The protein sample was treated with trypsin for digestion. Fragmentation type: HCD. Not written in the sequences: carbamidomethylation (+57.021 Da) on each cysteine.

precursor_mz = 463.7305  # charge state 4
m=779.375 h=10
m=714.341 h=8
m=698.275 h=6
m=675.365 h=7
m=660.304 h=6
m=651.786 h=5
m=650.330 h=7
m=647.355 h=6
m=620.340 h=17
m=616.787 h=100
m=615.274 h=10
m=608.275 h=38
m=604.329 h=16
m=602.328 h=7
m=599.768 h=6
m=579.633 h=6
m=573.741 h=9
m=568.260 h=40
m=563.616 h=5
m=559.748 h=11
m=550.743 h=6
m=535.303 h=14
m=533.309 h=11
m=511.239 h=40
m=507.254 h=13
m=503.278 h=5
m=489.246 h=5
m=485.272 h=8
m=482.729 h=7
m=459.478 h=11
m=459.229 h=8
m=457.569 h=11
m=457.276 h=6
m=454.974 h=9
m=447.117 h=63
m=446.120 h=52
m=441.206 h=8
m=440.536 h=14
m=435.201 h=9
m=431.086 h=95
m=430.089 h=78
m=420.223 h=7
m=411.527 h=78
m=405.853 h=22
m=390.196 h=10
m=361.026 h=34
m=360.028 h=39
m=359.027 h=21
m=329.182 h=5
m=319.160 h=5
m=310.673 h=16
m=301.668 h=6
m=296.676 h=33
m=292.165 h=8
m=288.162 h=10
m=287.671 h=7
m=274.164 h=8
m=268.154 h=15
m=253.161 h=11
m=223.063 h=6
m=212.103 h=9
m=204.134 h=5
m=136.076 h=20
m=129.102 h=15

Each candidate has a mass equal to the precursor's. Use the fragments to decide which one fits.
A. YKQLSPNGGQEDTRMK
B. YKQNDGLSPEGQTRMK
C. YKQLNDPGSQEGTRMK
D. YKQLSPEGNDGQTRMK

Choose A, YKQLSPNGGQEDTRMK. Match counts for b and y ions: 17 for A, 5 for B, 9 for C and 13 for D.

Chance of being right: 99%
Fragment annotation: y11(2+) (616.787); y11(3+) (411.527); y10(2+) (568.260); y9(2+) (511.239); y11-17(2+) (608.275); Imm-Y (136.076); b5 (620.340); b5(2+) (310.673); y1-18 (129.102); y4(2+) (268.154); y4 (535.303); y12(3+) (440.536); precursor-17(4+) (459.478); y10-17(2+) (559.748); b4 (533.309); y6 (779.375); int. PN (212.103); precursor-18(4+) (459.229); b2 (292.165); y5 (650.330); b3 (420.223); y8(2+) (482.729); b5-18 (602.328); b5-18(2+) (301.668); y12(2+) (660.304); int. KQLS (457.276); y15(3+) (563.616); y12-17(2+) (651.786); int. QLS (329.182)